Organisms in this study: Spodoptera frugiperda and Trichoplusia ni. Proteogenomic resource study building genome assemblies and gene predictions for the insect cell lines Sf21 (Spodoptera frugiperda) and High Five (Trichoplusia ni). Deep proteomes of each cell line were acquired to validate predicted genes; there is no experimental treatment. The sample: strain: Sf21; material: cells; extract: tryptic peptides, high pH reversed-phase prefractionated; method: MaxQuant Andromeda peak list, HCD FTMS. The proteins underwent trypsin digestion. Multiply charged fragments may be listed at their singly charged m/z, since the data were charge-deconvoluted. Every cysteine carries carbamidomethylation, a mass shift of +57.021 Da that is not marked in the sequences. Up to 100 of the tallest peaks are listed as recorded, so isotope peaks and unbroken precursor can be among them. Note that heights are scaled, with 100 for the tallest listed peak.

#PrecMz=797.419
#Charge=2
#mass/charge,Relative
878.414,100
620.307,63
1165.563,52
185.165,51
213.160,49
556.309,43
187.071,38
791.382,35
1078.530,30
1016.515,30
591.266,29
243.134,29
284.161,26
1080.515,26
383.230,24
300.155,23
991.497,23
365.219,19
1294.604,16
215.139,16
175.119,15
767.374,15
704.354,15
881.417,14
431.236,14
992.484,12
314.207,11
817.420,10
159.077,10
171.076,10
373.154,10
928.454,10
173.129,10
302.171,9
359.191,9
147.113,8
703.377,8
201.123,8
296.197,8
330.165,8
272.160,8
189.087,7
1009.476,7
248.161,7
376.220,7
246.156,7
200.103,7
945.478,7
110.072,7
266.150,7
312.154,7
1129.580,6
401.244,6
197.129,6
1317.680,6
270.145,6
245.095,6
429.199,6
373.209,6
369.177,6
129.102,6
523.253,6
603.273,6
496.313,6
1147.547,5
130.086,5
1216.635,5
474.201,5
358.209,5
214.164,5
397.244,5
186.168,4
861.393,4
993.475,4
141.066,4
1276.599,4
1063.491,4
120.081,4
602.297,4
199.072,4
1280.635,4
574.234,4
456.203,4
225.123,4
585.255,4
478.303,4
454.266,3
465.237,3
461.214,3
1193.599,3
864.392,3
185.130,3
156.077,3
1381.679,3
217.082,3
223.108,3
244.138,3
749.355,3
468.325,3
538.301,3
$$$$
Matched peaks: 620.307 (y5) | 185.165 (a2) | 213.160 (b2) | 556.309 (y5-CH4SO) | 1016.515 (y9-CH4SO) | 284.161 (internal-LTS-H2O) | 1080.515 (y9) | 383.230 (b4-H2O) | 767.374 (y6) | 881.417 (y7) | 314.207 (b3) | 817.420 (y7-CH4SO) | 373.154 (internal-PM[+15.9949]Q) | 302.171 (internal-LTS) | 359.191 (y3-NH3) | 147.113 (y1) | 703.377 (y6-CH4SO) | 296.197 (b3-H2O) | 272.160 (internal-SIA) | 1009.476 (y8) | 248.161 (y2) | 376.220 (y3) | 945.478 (y8-CH4SO) | 1317.680 (y12-CH4SO) | 373.209 (internal-TSIA) | 129.102 (y1-H2O) | 523.253 (y4) | 496.313 (b5-H2O) | 130.086 (y1-NH3) | 1216.635 (y11-CH4SO) | 474.201 (internal-PM[+15.9949]QT) | 358.209 (y3-H2O) | 214.164 (b2 13C) | 186.168 (a2 13C) | 1063.491 (y9-NH3) | 120.081 (imm F) | 602.297 (y5-H2O) | 1280.635 (y11) | 461.214 (internal-AQNF) | 1193.599 (y10) | 864.392 (y7-NH3) | 1381.679 (y12)
Top candidate: VLTSIAQNFPM[+15.9949]QTK
How sure: confident
PTMs: oxidation on M11
Elemental formula: C70H116N18O22S
Share of listed intensity explained: 44%
Cleavages seen: 12 of 13
Source protein: UDP-glucose:glycoprotein glucosyltransferase (LOC118262403, A0A9R0CUB4)
Species: Spodoptera frugiperda
Neutral mass: 1592.823 Da
Residues the ladder does not order: V1-L2